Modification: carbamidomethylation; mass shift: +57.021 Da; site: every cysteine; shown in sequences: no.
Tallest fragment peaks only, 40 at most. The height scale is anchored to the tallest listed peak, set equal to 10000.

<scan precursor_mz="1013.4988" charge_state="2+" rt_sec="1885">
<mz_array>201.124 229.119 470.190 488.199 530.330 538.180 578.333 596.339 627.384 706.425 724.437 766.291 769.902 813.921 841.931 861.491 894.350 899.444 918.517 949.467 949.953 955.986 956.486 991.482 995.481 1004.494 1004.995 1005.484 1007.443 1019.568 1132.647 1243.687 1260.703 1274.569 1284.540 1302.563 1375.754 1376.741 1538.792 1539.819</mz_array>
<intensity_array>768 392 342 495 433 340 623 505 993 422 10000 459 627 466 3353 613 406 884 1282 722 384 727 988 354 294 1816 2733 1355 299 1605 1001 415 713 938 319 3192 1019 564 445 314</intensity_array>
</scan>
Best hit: DLDGSYDQLTGHPPGPTKK
Match confidence: 0.99
Calculated monoisotopic mass: 2024.9803 Da
Error: +1.3 ppm
Backbone bonds with an ion: 12 of 18
Species: Homo sapiens
Residues the ladder does not order: G4-S5, Y6-D7, G15-K19
Explained peaks: 201.124 is a2, 229.119 is b2, 470.190 is b5-H2O, 488.199 is b5, 530.330 is y5, 578.333 is PPGPTK internal, 627.384 is y6, 706.425 is y7-H2O, 724.437 is y7, 766.291 is b7, 769.902 is y14(2+), 841.931 is y16(2+), 861.491 is y8, 894.350 is b8, 899.444 is y17(2+), 918.517 is y9, 955.986 is y18(2+), 956.486 is y18(2+) isotope, 1004.494 is prec-H2O(2+), 1004.995 is prec-NH3(2+), 1007.443 is b9, 1019.568 is y10, 1132.647 is y11, 1243.687 is y12-NH3, 1260.703 is y12, 1274.569 is a12, 1302.563 is b12, 1538.792 is y14

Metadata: The biological material was derived from Homo sapiens. Protein cleavage by trypsin. Fragment ions were generated by HCD.